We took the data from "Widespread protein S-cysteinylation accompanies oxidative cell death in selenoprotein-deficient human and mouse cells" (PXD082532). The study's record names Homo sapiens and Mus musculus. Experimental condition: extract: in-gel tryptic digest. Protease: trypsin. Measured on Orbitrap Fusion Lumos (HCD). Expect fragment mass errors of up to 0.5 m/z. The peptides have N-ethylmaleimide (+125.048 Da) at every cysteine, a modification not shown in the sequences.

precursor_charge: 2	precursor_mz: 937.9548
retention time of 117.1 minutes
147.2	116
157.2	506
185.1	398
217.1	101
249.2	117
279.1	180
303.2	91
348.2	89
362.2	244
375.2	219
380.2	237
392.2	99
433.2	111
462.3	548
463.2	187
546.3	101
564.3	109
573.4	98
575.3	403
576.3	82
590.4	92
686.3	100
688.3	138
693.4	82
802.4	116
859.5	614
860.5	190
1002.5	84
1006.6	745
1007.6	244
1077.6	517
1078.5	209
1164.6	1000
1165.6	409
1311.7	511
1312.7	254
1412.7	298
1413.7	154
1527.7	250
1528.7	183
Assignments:
147.2  y1 +K
375.2  y2 +C
462.3  y3 +S
575.3  y4 +L
688.3  y5 +I
802.4  y6 +N
859.5  y7 +G
1006.6  y8 +F
1077.6  y9 +A
1164.6  y10 +S
1311.7  y11 +F
1412.7  y12 +T
1527.7  y13 +D
185.1  b2 +AL
348.2  b3 +Y
463.2  b4 +D
564.3  b5 +T
546.3  b5-18
693.4  b6-18
157.2  a2
576.3  y4 isotope
860.5  y7 isotope
1007.6  y8 isotope
1078.5  y9 isotope
1165.6  y10 isotope
1312.7  y11 isotope
1528.7  y13 isotope
Candidate sequences:
#1 ALYDTFSAFGNILSCK - 0.99
PTMs: only the fixed ones
Share of listed intensity explained: 83%
Bonds covered: 14 of 15
Order not fixed by the main ion series: A1-L2